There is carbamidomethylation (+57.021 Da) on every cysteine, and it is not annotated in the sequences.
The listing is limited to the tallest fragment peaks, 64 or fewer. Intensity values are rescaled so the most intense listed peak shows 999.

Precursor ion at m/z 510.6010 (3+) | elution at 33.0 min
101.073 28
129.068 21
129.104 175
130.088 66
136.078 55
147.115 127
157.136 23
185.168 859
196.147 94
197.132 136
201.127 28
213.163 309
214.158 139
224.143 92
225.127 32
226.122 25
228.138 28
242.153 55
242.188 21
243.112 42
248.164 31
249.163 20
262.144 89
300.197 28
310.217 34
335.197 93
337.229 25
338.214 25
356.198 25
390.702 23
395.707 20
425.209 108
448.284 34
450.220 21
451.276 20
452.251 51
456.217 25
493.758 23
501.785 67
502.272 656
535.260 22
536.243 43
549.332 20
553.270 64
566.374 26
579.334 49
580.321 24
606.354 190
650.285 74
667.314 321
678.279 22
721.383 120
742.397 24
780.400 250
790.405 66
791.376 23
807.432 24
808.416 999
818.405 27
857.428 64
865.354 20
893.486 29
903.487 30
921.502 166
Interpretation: LKVPAGVDDGQQM[Oxidation]R
Posterior probability: 40%
Precursor neutral mass: 1528.781 Da
Identified fragments:
566.374,b6
450.220,y3
242.188,b2
865.354,y7
549.332,b6-NH3

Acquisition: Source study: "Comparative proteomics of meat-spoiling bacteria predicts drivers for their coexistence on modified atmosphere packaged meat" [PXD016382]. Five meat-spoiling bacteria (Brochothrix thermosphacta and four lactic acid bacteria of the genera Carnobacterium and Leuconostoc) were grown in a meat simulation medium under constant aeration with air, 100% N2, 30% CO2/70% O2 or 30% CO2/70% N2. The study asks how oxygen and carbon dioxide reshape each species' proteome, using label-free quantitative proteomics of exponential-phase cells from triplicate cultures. Sample conditions: material: bacterial cells; medium: meat simulation medium; time: exponential growth phase. For digestion, trypsin was used. The instrument was Q Exactive HF-X, and the fragmentation method was HCD.